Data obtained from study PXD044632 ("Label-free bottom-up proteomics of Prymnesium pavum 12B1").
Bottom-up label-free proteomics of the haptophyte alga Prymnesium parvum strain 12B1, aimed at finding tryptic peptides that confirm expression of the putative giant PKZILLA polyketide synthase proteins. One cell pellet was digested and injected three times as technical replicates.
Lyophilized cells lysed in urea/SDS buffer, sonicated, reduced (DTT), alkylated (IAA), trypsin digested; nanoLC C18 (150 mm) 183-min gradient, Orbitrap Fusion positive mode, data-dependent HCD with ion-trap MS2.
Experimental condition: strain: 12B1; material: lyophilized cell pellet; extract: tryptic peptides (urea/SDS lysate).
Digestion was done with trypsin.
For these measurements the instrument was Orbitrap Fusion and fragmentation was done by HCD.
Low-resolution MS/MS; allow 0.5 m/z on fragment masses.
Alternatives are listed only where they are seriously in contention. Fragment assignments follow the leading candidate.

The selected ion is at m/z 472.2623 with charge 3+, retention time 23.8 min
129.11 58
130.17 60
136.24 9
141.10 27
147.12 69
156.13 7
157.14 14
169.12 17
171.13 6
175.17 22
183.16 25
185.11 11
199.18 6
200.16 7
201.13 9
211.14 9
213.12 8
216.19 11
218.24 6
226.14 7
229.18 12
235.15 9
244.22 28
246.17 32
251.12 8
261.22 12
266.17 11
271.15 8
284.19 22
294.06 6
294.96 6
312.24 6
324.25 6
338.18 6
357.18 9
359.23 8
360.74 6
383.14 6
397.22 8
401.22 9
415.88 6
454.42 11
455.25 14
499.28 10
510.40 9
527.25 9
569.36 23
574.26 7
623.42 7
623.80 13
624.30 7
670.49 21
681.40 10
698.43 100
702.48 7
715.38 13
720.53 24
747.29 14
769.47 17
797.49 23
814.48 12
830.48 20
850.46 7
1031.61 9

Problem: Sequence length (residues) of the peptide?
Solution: The peptide is 13 residues long.

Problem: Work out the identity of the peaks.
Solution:
129.11  y_1-18
130.17  y_1-17
141.10  a_2
147.12  y_1
169.12  b_2
199.18  y_3(2+)
266.17  y_2-18
284.19  y_2
312.24  y_5(2+)
360.74  y_6(2+)
510.40  y_4
623.42  y_5
623.80  y_11(2+)
720.53  y_6
1031.61  y_9

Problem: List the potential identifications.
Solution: {"APSQSSHPLILHK": "99%"}

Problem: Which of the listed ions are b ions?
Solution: b2.

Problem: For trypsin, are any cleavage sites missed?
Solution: Zero missed sites.